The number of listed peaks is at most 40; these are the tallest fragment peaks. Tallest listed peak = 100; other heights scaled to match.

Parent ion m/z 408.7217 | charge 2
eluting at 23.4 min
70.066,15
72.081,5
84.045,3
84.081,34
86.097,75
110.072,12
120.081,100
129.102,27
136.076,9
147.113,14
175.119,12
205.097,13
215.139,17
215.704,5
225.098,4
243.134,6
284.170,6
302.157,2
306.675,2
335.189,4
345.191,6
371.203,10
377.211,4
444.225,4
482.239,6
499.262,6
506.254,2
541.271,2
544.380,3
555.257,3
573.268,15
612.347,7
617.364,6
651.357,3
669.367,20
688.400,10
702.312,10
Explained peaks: 84.045 imm. Q-NH3; 84.081 imm. K-NH3; 86.097 imm. L/I; 110.072 imm. H; 120.081 imm. F; 129.102 y1-H2O; 147.113 y1; 205.097 b2; 225.098 int. SH; 284.170 y2; 306.675 y5++; 335.189 y6++; 371.203 y3; 482.239 y4-NH3; 499.262 y4; 612.347 y5; 651.357 y6-H2O; 669.367 y6
Top hit: FGLQSHK [99%]
Mods: none
Error: -0.2 ppm
Intensity explained: 72%
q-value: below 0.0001
Organism: Mus musculus
Measured neutral mass: 815.429 Da
Stretches of unproven order: none

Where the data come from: Sample species: Mus musculus. Cleavage enzyme: trypsin. Note that the data were acquired on Q Exactive HF-X with HCD fragmentation.